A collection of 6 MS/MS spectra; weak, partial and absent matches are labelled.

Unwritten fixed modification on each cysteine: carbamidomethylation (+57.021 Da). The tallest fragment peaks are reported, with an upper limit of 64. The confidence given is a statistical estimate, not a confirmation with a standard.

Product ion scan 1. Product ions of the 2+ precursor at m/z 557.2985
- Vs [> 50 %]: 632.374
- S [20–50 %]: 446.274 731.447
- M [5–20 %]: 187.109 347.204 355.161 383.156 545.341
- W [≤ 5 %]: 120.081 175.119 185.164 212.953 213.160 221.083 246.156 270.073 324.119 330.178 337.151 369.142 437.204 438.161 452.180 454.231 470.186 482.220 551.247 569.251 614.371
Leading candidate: D(-18.01)GDLVSVVTAR
Estimated confidence: about even
Other candidates: DGD(-18.01)LVSVVTAR (about even)
Same sequence; the site is what is uncertain.
Peaks accounted for (first sequence): 175.119 y1 | 185.164 int. LV-CO | 187.109 int. VS | 213.160 int. LV | 246.156 y2 | 270.073 b3 | 330.178 y3-NH3 | 347.204 y3 | 355.161 a4 | 383.156 b4 | 446.274 y4 | 454.231 a5 | 482.220 b5 | 545.341 y5 | 551.247 b6-H2O | 632.374 y6 | 731.447 y7

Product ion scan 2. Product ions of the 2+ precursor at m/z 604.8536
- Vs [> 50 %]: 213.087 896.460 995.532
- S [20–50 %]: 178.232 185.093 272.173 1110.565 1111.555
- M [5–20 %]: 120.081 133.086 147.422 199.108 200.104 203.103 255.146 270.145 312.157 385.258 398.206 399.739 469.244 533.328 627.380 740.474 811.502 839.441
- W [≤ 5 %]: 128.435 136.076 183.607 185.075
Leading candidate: (+27.99)-AVAQALEIIPR
Estimated confidence: highly likely
Explained intensity: 22%
Bonds covered: 7 of 10
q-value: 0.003
Peaks accounted for: 199.108 b2 | 255.146 y2-NH3 | 270.145 b3 | 272.173 y2 | 385.258 y3 | 398.206 b4 | 469.244 b5 | 627.380 y5 | 740.474 y6 | 811.502 y7

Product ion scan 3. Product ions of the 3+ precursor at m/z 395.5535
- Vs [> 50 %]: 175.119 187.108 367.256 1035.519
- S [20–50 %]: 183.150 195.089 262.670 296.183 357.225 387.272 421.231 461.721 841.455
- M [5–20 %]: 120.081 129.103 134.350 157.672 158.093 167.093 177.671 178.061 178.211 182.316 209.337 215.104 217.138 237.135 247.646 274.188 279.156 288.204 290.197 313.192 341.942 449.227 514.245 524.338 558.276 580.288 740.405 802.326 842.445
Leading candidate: KDVTDTHVIR as its M+1 isotope
Estimated confidence: almost certain
Explained intensity: 27%
Bonds covered: 7 of 9
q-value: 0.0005
Peaks accounted for: 158.093 y1-NH3 | 175.119 y1 | 262.670 y4²⁺ | 288.204 y2 | 313.192 y5²⁺ | 387.272 y3 | 421.231 y7²⁺ | 524.338 y4 | 740.405 y6 | 841.455 y7

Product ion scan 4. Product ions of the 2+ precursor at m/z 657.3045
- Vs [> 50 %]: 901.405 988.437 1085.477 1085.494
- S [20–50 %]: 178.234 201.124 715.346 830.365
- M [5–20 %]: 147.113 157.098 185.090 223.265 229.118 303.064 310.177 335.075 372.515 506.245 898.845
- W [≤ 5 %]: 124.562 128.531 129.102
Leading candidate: VEPSAN(+0.98)NQYYK
Estimated confidence: highly likely
Other candidates: VEPSANN(+0.98)QYYK (less likely)
Same sequence; the site is what is uncertain.
Explained intensity: 69%
Bonds covered: 7 of 10
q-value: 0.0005
Peaks accounted for (first sequence): 129.102 y1-H2O | 147.113 y1 | 201.124 a2 | 229.118 b2 | 310.177 y2 | 715.346 y5 | 830.365 y6 | 901.405 y7 | 988.437 y8 | 1085.494 y9

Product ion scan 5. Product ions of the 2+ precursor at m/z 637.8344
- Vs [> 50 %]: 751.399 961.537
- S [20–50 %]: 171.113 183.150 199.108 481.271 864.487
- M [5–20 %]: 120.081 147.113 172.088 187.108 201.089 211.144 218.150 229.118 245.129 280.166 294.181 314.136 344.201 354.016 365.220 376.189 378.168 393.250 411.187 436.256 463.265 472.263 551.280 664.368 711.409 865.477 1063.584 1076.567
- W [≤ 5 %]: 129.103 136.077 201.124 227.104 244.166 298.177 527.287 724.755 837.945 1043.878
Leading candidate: (+27.99)-GIDPLSLDAFAK
Estimated confidence: highly likely
Explained intensity: 77%
Bonds covered: 10 of 11
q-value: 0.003
Peaks accounted for: 120.081 imm(F) | 129.103 y1-H2O | 147.113 y1 | 171.113 a2 | 183.150 int. PL-CO | 199.108 b2 | 201.124 y2-NH3 | 211.144 int. PL | 218.150 y2 | 229.118 int. ID | 280.166 int. PLS-H2O | 298.177 int. PLS | 314.136 b3 | 365.220 y3 | 411.187 b4 | 436.256 y4 | 472.263 y9-H2O²⁺ | 481.271 y9²⁺ | 551.280 y5 | 664.368 y6 | 751.399 y7 | 864.487 y8 | 961.537 y9 | 1076.567 y10

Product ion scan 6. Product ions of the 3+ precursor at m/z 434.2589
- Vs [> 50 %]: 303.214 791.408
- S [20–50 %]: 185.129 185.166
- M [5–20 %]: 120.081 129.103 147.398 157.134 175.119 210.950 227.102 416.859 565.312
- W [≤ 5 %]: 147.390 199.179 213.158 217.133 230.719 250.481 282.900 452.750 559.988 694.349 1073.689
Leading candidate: VLALLPEFN(+0.98)KR
Estimated confidence: almost certain
Explained intensity: 80%
Bonds covered: 7 of 10
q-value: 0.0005
Peaks accounted for: 120.081 imm(F) | 157.134 int. LA-CO | 175.119 y1 | 185.129 int. LA | 185.166 a2 | 213.158 b2 | 227.102 int. PE | 303.214 y2 | 452.750 y7²⁺ | 565.312 y4 | 694.349 y5 | 791.408 y6

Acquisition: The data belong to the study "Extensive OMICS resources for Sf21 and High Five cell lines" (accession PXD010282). Species in the dataset: Spodoptera frugiperda and Trichoplusia ni. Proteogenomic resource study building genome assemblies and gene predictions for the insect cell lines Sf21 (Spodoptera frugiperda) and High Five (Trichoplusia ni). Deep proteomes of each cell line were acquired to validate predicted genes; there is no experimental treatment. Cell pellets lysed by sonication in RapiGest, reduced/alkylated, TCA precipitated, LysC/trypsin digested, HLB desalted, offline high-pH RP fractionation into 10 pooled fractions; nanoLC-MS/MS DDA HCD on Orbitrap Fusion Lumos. The proteins underwent trypsin digestion. The peak lists were processed by MaxQuant, which moves fragments of known charge to their 1+ m/z.